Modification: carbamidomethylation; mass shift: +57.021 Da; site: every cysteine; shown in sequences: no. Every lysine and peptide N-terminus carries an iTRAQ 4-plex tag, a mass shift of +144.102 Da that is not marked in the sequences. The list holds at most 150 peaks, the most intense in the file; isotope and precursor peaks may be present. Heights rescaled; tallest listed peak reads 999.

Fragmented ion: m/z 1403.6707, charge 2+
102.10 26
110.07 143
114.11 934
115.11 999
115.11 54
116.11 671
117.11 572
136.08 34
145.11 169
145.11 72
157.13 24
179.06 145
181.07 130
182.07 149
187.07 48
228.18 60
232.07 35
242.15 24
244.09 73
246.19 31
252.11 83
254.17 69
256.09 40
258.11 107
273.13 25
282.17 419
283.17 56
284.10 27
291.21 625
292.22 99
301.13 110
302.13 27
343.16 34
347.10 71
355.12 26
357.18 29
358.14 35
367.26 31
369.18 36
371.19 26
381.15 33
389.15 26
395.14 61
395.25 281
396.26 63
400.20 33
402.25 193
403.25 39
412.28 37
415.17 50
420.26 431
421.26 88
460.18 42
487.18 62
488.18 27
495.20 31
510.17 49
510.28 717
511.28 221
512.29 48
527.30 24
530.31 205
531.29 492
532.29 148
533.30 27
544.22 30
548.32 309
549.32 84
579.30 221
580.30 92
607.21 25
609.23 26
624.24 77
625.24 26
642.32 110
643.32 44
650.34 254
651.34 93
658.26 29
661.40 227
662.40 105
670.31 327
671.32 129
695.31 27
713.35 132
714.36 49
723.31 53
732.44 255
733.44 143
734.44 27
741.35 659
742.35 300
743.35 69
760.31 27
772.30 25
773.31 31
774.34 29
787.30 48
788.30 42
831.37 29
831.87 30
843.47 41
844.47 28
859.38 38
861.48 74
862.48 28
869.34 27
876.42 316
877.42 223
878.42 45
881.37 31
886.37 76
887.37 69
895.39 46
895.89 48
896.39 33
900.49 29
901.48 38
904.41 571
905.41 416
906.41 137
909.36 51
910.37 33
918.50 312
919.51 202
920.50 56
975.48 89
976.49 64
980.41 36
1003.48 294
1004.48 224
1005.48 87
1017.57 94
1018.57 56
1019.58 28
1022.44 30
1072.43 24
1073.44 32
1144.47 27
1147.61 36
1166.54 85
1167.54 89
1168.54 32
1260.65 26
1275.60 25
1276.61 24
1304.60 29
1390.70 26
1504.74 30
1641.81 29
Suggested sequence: HIDCAYVYHNENEVGEAIQEK
Certainty: 99%
PTMs: only the fixed ones
Elemental formula: C116[13C]6H184N32[15N]2O40S
Explained intensity: 84%
Bonds covered: 17 of 20
Source protein: Aldo-keto reductase family 1 member B7 (Akr1b7, P21300)
Residues: 42-62
Species: Mus musculus
Order taken from the database: H9-E11, N12-E13
Peak annotations:
- H immonium, 110.07
- reporter ion, 114.11
- reporter ion, 115.11
- reporter ion, 115.11
- reporter ion, 116.11
- reporter ion, 117.11
- Y immonium, 136.08
- int GE, 187.07
- int CA, 232.07
- int IQ, 242.15
- int NE, 244.09
- int HN, 252.11
- a1, 254.17
- int QE, 258.11
- int YH-CO, 273.13
- b1, 282.17
- b1 iso1, 283.17
- y1, 291.21
- y1 iso1, 292.22
- int YH, 301.13
- int YH iso1, 302.13
- int NEV, 343.16
- int DCA, 347.10
- int VGEA, 357.18
- int NEN, 358.14
- a2, 367.26
- int IQE, 371.19
- int HNE, 381.15
- int IDC, 389.15
- int CAY, 395.14
- b2, 395.25
- b2 iso1, 396.26
- int VYH, 400.20
- y2-H2O, 402.25
- y2-H2O iso1, 403.25
- int YHN, 415.17
- y2, 420.26
- y2 iso1, 421.26
- int IDCA, 460.18
- int NENE, 487.18
- int NENE iso1, 488.18
- int HNEN, 495.20
- int DCAY, 510.17
- b3, 510.28
- b3 iso1, 511.28
- y3-H2O, 530.31
- y3-NH3, 531.29
- y3-NH3 iso1, 532.29
- y3-NH3 iso2, 533.30
- int YHNE, 544.22
- y3, 548.32
- y3 iso1, 549.32
- a4, 642.32
- a4 iso1, 643.32
- y4, 661.40
- y4 iso1, 662.40
- b4, 670.31
- b4 iso1, 671.32
- a5, 713.35
- a5 iso1, 714.36
- y5, 732.44
- y5 iso1, 733.44
- y5 iso2, 734.44
- b5, 741.35
- b5 iso1, 742.35
- b5 iso2, 743.35
- y6-H2O, 843.47
- y6-H2O iso1, 844.47
- y6, 861.48
- y6 iso1, 862.48
- a6, 876.42
- a6 iso1, 877.42
- a6 iso2, 878.42
- b13++, 895.39
- b13++ iso1, 895.89
- b13++ iso2, 896.39
- y7-H2O, 900.49
- y7-NH3, 901.48
- b6, 904.41
- b6 iso1, 905.41
- b6 iso2, 906.41
- y7, 918.50
- y7 iso1, 919.51
- y7 iso2, 920.50
- a7, 975.48
- a7 iso1, 976.49
- b7, 1003.48
- b7 iso1, 1004.48
- b7 iso2, 1005.48
- y8, 1017.57
- y8 iso1, 1018.57
- y8 iso2, 1019.58
- b8, 1166.54
- b8 iso1, 1167.54
- b8 iso2, 1168.54
- y10, 1260.65

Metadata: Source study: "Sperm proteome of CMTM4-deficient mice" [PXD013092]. The sample was taken from Mus musculus. Sample details: material: sperm; itraq mix: Cmtm4 knockout and wild type. enzyme=trypsin. The measurements were made on Q Exactive.